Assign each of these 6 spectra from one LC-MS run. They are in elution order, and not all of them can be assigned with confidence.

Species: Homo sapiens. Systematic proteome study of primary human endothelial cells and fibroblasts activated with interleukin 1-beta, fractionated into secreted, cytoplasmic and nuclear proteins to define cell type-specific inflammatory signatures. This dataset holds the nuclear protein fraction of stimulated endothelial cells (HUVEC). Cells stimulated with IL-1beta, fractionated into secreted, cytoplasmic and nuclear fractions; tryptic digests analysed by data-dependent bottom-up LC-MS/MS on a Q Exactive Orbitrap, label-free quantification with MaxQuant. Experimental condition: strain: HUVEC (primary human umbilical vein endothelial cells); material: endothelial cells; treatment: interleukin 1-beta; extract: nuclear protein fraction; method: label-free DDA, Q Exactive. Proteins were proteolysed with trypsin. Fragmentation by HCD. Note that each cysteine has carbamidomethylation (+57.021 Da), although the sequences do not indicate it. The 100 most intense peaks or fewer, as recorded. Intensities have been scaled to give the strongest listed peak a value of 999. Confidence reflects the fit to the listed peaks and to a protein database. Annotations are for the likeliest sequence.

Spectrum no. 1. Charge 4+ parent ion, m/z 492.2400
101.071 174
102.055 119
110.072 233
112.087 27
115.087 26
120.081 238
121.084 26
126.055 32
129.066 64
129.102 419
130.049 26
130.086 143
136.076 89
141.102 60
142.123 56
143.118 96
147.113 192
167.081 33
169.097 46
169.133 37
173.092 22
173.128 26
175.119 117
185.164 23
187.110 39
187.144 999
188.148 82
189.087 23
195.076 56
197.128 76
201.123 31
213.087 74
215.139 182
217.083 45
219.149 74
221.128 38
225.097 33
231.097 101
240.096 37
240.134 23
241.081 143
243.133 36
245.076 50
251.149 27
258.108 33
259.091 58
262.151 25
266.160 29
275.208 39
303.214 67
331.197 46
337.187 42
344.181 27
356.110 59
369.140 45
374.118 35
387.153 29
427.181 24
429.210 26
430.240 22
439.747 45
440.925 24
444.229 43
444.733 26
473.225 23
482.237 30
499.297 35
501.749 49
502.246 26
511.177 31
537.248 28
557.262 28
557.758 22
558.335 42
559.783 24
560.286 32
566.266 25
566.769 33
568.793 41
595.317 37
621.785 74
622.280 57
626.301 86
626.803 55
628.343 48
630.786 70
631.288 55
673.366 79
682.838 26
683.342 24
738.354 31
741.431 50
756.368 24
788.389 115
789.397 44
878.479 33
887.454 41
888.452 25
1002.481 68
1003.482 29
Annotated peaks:
147.113: y(1) +K
275.208: y(2) +K
499.297: y(4) +SH
628.343: y(5) +E
741.431: y(6) +L
878.479: y(7) +H
439.747: y(7)++
568.793: y(9)++ +EE
626.301: y(10)++ +D
682.838: y(11)++ +L
215.139: b(2) +TI
344.181: b(3) +E
473.225: b(4) +E
129.102: y(1)-H2O
130.086: y(1)-NH3
559.783: y(9)-H2O++
738.354: y(12)-H2O++
197.128: b(2)-H2O
187.144: a(2)
356.110: internal DEE-H2O
374.118: internal DEE
482.237: internal ESHK
511.177: internal DEEH
102.055: immonium E
110.072: immonium H
188.148: a(2) 13C
560.286: y(9)-H2O++ 13C
626.803: y(10)++ 13C
683.342: y(11)++ 13C
ID: TIEEQ[Deamidated]LDEEHLESHKK, probability 0.90; alternatively TIEEQLDEEHLESHKK picked at isotope +1, probability 0.05
Either deamidation, or the instrument picked a heavier isotope.
Modifications: deamidation on Q5
Calculated mass: 1964.9327 Da
Precursor mass error: -0.9 ppm
Observed mass: 1964.931 Da
Stretches of unproven order: T1-I2, S13-H14

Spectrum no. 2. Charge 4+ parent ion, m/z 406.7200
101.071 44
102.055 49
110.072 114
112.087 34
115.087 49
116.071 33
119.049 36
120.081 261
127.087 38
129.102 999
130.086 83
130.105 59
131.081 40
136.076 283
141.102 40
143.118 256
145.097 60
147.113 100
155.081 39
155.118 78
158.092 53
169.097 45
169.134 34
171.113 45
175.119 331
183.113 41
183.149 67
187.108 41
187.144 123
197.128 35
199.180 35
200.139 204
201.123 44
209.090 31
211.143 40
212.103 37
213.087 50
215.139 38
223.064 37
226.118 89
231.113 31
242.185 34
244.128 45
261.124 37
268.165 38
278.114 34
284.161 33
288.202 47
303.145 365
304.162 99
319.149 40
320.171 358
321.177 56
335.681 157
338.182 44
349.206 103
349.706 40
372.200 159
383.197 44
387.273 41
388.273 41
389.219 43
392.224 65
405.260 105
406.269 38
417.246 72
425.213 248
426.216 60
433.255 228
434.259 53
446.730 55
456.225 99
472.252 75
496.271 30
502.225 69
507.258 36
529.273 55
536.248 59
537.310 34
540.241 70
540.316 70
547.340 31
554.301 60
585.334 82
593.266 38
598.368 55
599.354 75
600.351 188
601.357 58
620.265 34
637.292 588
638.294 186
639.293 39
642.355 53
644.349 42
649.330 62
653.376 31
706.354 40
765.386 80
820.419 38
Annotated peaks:
175.119: y(1) +R
338.182: y(2) +Y
425.213: y(3) +S
540.241: y(4) +D
637.292: y(5) +P
319.149: y(5)++
765.386: y(6) +K
383.197: y(6)++
320.171: b(2) +YR
433.255: b(3) +L
644.349: b(5) +PN
158.092: y(1)-NH3
620.265: y(5)-NH3
303.145: b(2)-NH3
112.087: immonium R-NH3
136.076: immonium Y
321.177: b(2) 13C
426.216: y(3) 13C
434.259: b(3) 13C
638.294: y(5) 13C
639.293: y(5) 13C2
ID: YRLPNTLKPDSYR picked at isotope +1, probability 0.80; alternatively YRLPN[Deamidated]TLKPDSYR, probability 0.10
Either deamidation, or the instrument picked a heavier isotope.
Observed mass: 1622.851 Da (M+1 peak)

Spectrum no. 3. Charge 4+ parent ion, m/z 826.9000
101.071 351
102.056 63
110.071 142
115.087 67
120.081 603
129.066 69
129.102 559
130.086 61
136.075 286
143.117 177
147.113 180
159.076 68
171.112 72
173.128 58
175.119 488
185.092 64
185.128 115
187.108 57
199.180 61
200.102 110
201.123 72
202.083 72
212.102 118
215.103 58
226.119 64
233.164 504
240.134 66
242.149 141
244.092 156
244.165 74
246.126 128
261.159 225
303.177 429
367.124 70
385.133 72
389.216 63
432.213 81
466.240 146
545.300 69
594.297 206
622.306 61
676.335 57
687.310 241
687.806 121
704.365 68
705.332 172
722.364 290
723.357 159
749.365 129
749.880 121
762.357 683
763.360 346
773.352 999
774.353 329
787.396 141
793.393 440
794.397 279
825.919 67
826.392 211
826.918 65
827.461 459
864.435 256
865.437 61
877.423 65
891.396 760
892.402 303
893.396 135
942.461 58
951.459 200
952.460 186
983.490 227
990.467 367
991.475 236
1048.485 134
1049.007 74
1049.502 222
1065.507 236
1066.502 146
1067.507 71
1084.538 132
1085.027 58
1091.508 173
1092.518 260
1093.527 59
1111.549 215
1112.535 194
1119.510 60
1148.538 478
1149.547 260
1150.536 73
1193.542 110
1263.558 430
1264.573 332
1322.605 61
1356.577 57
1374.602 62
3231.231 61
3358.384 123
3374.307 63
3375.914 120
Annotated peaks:
175.119: y(1) +R
303.177: y(2) +Q
466.240: y(3) +Y
594.297: y(4) +Q
722.364: y(5) +Q
793.393: y(6) +A
864.435: y(7) +A
951.459: y(8) +S
1065.507: y(9) +N
1322.605: y(12) +DAA
773.352: b(7)
983.490: b(9) +PL
1111.549: b(10) +Q
749.365: b(13)++ +KEE
1049.007: b(19)++
1084.538: b(20)++ +A
723.357: b(20)+++
705.332: y(5)-NH3
1048.485: y(9)-NH3
1119.510: y(10)-NH3
676.335: b(12)-NH3++
101.071: immonium Q
102.056: immonium E
136.075: immonium Y
774.353: b(7) 13C
794.397: y(6) 13C
865.437: y(7) 13C
952.460: y(8) 13C
1049.502: b(19)++ 13C
1066.502: y(9) 13C
1067.507: y(9) 13C2
ID: RQSGQTDPLQKEELQSGVDAANSAAQQYQR picked at isotope +1, probability 0.85; alternatively RQSGQTDPLQKEELQ[Deamidated]SGVDAANSAAQQYQR, probability 0.05
Either deamidation, or the instrument picked a heavier isotope.
Modifications: none
Calculated mass: 3302.5876 Da
Observed mass: 3303.571 Da (M+1 peak)
Stretches of unproven order: R1-D7, P8-L9, K11-E13, L14-V18

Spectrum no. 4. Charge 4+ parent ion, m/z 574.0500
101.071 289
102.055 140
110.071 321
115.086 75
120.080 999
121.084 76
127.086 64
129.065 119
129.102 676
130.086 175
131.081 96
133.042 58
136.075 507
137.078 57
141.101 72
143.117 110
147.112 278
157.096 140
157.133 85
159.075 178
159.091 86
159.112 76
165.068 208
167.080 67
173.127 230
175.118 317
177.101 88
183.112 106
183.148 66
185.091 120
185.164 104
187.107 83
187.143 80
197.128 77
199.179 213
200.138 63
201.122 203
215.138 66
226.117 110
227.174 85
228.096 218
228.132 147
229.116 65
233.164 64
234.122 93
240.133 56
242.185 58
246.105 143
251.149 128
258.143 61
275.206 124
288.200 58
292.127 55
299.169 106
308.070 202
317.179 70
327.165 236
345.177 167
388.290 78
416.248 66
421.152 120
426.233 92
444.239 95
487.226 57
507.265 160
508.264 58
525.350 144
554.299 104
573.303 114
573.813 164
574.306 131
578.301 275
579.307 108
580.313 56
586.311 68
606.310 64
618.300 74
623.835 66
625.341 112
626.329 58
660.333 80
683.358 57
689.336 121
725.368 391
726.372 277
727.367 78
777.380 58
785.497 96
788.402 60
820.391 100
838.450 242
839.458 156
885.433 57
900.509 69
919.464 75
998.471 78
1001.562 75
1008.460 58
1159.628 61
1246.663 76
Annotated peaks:
147.112: y(1) +K
275.206: y(2) +K
388.290: y(3) +L
525.350: y(4) +H
785.497: y(6) +FI
900.509: y(7) +D
1001.562: y(8) +T
1159.628: y(10) +GT
1246.663: y(11) +S
623.835: y(11)++
683.358: y(19)+++
159.075: b(2) +TG
246.105: b(3) +S
345.177: b(4) +V
444.239: b(5) +V
129.102: y(1)-H2O
130.086: y(1)-NH3
228.096: b(3)-H2O
327.165: b(4)-H2O
426.233: b(5)-H2O
554.299: b(6)-H2O
131.081: a(2)
317.179: a(4)
416.248: a(5)
292.127: internal SGF
101.071: immonium Q
110.071: immonium H
120.080: immonium F
121.084: immonium F 13C
ID: TGSVVQPSSGFSGTTDFIHLKK, probability 0.99
Modifications: none
Calculated mass: 2292.1750 Da
Precursor mass error: -1.8 ppm
Observed mass: 2292.171 Da
Stretches of unproven order: T1-G2, Q6-F11, G13-T14, F17-I18

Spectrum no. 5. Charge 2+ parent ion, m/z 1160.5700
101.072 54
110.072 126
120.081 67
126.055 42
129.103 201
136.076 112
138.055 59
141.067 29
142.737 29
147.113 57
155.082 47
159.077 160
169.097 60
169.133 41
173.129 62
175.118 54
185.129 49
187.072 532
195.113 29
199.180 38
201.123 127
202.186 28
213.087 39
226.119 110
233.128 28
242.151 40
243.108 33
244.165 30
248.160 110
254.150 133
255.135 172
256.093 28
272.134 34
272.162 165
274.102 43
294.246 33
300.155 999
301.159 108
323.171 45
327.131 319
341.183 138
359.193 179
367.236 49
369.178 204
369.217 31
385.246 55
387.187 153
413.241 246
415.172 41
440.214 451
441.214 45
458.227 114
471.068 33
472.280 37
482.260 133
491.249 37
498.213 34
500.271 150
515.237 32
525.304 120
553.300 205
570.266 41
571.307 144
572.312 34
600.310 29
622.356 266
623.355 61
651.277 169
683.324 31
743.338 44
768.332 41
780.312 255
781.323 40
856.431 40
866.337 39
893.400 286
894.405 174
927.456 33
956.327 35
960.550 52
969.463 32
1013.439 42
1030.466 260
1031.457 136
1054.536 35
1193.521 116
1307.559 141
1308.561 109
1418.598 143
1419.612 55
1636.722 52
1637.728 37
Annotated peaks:
147.113: y(1) +K
248.160: y(2) +T
491.249: y(4) +NE
651.277: y(5) +C
780.312: y(6) +E
893.400: y(7) +L
1030.466: y(8) +H
1193.521: y(9) +Y
1307.559: y(10) +N
187.072: b(2) +DA
300.155: b(3) +L
413.241: b(4) +L
500.271: b(5) +S
571.307: b(6) +A
129.103: y(1)-H2O
359.193: y(3)-H2O
1013.439: y(8)-NH3
1418.598: y(11)-NH3
482.260: b(5)-H2O
553.300: b(6)-H2O
159.077: a(2)
272.162: a(3)
385.246: a(4)
472.280: a(5)
173.129: internal LS-CO
185.129: internal AL
201.123: internal LS
242.151: internal IQ
243.108: internal QN
415.172: internal NYH
101.072: immonium Q
110.072: immonium H
136.076: immonium Y
301.159: b(3) 13C
572.312: b(6) 13C
894.405: y(7) 13C
1308.561: y(10) 13C
1419.612: y(11)-NH3 13C
ID: DALLSALSIQNYHLECNETK picked at isotope +1, probability 0.85; alternatively none of these, probability 0.15
Modifications: only the fixed ones
Calculated mass: 2318.1213 Da
Observed mass: 2319.125 Da (M+1 peak)
Stretches of unproven order: D1-A2, L7-Q10, N17-E18

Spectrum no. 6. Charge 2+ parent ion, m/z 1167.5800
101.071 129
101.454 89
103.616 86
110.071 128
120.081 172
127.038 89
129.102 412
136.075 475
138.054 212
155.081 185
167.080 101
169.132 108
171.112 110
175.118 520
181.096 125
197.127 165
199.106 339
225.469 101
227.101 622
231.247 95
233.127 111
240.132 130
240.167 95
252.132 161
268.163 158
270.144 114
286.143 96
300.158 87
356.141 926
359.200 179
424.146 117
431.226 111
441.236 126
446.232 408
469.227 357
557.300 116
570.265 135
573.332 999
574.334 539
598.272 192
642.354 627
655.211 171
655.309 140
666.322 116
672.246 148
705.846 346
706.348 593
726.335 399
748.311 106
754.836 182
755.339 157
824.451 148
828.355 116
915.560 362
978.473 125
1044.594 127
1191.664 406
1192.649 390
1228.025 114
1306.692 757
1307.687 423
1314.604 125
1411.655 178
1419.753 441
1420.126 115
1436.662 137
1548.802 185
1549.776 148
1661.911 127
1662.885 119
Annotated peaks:
175.118: y(1) +R
573.332: y(5)
915.560: y(8) +TLK
1044.594: y(9) +E
1191.664: y(10) +F
1306.692: y(11) +D
1419.753: y(12) +I
1548.802: y(13) +E
1661.911: y(14) +I
672.246: b(6)
655.211: b(6)-NH3
356.141: internal PEE
469.227: internal PEEI
598.272: internal PEEIE
120.081: immonium F
574.334: y(5) 13C
1307.687: y(11) 13C
ID: DSNPEEIEIDFETLKPSTLR picked at isotope +1, probability 0.90
Modifications: none
Calculated mass: 2332.1434 Da
Observed mass: 2333.145 Da (M+1 peak)
Stretches of unproven order: D1-E6, T13-K15, P16-L19